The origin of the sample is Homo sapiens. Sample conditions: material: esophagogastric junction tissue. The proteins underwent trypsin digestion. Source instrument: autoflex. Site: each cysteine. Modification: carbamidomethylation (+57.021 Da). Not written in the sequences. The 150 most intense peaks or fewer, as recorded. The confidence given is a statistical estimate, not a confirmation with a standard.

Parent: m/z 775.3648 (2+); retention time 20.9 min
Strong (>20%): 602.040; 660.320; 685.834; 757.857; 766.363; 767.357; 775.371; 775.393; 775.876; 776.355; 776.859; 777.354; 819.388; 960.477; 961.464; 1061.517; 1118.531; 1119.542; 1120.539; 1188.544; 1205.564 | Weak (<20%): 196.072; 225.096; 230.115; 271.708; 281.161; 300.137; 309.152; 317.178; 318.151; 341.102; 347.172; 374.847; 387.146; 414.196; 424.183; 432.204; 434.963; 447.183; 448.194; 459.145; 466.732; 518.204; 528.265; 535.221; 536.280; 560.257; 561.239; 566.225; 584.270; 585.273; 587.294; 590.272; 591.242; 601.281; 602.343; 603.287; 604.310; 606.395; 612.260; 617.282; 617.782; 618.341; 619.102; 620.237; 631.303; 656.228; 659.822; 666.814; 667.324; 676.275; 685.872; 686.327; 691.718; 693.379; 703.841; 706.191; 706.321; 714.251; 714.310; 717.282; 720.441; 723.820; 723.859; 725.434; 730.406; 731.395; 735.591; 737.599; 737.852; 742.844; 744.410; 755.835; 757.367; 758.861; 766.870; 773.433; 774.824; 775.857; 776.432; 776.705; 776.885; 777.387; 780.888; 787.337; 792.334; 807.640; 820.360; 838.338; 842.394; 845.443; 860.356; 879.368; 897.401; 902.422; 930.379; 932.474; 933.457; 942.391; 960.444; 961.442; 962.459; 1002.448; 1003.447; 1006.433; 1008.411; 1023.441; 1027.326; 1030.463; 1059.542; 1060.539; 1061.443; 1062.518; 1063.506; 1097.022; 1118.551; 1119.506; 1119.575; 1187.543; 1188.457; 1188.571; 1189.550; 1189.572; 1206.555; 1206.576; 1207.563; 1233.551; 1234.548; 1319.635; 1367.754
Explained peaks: 602.343 is y5, 730.406 is y7, 845.443 is y8, 960.477 is y9, 1061.517 is y10, 1118.531 is y11, 1205.564 is y12, 603.287 is y12^2, 659.822 is y13^2, 432.204 is b5, 590.272 is b7, 1187.543 is y12-H2O, 1188.544 is y12-NH3, 737.852 is y15-H2O^2, 414.196 is b5-H2O, 930.379 is b11-H2O, 1188.457 is b13-NH3, 766.363 is prec-H2O^2, 775.371 is prec^2, 660.320 is y13^2 isotope, 766.870 is prec-H2O^2 isotope, 775.876 is prec^2 isotope, 1062.518 is y10 isotope, 1119.542 is y11 isotope, 1120.539 is y11 2nd isotope, 1189.550 is y12-NH3 isotope, 1206.576 is y12 isotope
What it could be:
1) GSSLSGTDDGAQEVVK (99%)
Elemental formula: C62H104N18O28; Monoisotopic mass: 1548.7267 Da; Error: -7.5 ppm; Bonds covered: 8 of 15; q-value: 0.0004; Organism: Homo sapiens; Observed mass: 1548.715 Da